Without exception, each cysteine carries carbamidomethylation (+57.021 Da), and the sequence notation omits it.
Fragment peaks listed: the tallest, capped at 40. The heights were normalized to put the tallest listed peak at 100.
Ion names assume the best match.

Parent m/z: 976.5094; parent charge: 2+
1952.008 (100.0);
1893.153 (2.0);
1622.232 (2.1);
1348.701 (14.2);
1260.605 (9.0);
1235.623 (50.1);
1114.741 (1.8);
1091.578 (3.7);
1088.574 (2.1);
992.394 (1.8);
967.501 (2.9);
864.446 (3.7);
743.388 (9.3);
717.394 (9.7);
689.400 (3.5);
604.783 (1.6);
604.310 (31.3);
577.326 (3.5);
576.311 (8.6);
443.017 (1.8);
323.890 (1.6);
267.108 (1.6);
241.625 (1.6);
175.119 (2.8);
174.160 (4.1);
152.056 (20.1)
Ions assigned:
1952.008,precursor
1235.623,y_12
604.310,b_5
1348.701,y_13
717.394,b_6
743.388,y_14++
576.311,a_5
1091.578,y_10
864.446,y_8
577.326,y_5
689.400,a_6
967.501,precursor-H2O++
175.119,y_1
1088.574,b_10
267.108,internal EH
Plausible peptides:
#1 (-17.03)-QLIEHIGSNLGTESTTIR (highly likely)
Modified residues: cyclisation to pyroglutamate on the N-terminus | Monoisotopic mass: 1951.0011 Da | Precursor error: +1.6 ppm | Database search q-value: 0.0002 | Protein's organism: Caenorhabditis elegans | Neutral mass: 1951.004 Da | Residues the ladder does not order: Q1-E4, G7-S8, N9-L10, G11-E13, S14-I17

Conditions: Sample organism: Caenorhabditis elegans. The protease here was trypsin. Instrument = Q Exactive. Fragment peaks have been charge-reduced to 1+ wherever their charge could be determined.